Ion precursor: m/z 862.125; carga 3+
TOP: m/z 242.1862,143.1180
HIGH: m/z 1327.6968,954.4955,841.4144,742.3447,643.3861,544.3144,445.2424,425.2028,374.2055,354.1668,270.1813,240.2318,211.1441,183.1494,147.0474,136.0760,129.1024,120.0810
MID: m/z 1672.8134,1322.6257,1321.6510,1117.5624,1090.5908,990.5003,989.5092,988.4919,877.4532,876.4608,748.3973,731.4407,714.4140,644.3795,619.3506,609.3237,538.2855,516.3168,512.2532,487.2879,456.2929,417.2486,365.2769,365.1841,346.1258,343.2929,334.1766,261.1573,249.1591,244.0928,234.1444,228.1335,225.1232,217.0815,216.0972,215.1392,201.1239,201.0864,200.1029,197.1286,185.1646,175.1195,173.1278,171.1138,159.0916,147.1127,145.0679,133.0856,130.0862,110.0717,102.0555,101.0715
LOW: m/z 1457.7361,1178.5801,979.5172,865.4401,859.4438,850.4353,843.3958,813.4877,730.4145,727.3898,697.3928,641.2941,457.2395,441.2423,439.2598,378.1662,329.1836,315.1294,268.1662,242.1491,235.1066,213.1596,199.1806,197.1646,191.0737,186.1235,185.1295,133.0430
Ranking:
- (+57.02)-LVPLYAVVSEEPIYIVTEFMSK, 80%
Ion assignments: 147.1127 [y1]; 234.1444 [y2]; 365.1841 [y3]; 512.2532 [y4]; 641.2941 [y5]; 742.3447 [y6]; 841.4144 [y7]; 954.4955 [y8]; 1117.5624 [y9]; 1327.6968 [y11]; 1672.8134 [y14]; 171.1138 [b1]; 270.1813 [b2]; 643.3861 [b5]; 714.4140 [b6]; 813.4877 [b7]; 129.1024 [y1-H2O]; 130.0862 [y1-NH3]; 143.1180 [a1]; 242.1862 [a2]; 334.1766 [internal YAV]; 346.1258 [internal SEE]; 374.2055 [internal PLY]; 378.1662 [internal TEF]; 445.2424 [internal PLYA]; 487.2879 [internal PIYI]; 544.3144 [internal PLYAV]; 102.0555 [Imm-E]; 120.0810 [Imm-F]; 136.0760 [Imm-Y]

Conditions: Organisms in this study: Homo sapiens and Mus musculus. Sample conditions: strain: 4T1 (breast cancer cell line); material: exosomes from cell culture supernatant; extract: sequential ultracentrifugation, tryptic digest. Protein digestion was performed with trypsin. Precursor fragmentation: HCD.